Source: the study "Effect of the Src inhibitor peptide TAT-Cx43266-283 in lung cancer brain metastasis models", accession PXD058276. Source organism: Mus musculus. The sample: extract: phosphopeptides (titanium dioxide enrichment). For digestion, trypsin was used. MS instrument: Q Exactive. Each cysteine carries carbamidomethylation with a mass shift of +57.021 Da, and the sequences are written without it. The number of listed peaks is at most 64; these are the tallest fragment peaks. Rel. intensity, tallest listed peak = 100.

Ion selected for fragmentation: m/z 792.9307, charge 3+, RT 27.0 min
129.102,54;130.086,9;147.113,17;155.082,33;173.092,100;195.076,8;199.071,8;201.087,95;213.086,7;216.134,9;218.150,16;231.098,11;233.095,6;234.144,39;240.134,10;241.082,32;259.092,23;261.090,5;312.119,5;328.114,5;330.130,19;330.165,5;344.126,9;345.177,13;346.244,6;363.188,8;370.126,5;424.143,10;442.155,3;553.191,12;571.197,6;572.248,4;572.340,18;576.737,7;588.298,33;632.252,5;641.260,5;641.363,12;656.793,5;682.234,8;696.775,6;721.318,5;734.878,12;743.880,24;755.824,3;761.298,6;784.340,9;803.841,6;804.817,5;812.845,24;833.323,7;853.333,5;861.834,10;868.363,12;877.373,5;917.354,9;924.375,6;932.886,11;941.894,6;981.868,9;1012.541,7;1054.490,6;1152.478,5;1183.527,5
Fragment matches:
147.113 y1
234.144 y2
363.188 y3
588.298 y5
201.087 b2
330.130 b3
129.102 y1-H2O
130.086 y1-NH3
216.134 y2-H2O
345.177 y3-H2O
1152.478 y10-H3PO4
576.737 y10-H3PO4^2
641.260 y11-H3PO4^2
312.119 b3-H2O
173.092 a2
231.098 int(EE-CO)
241.082 int(EE-H2O)
259.092 int(EE)
Candidate: AEEEGGS(+79.97)EEEGS(+79.97)DRS(+79.97)PQESK
Probability: 80%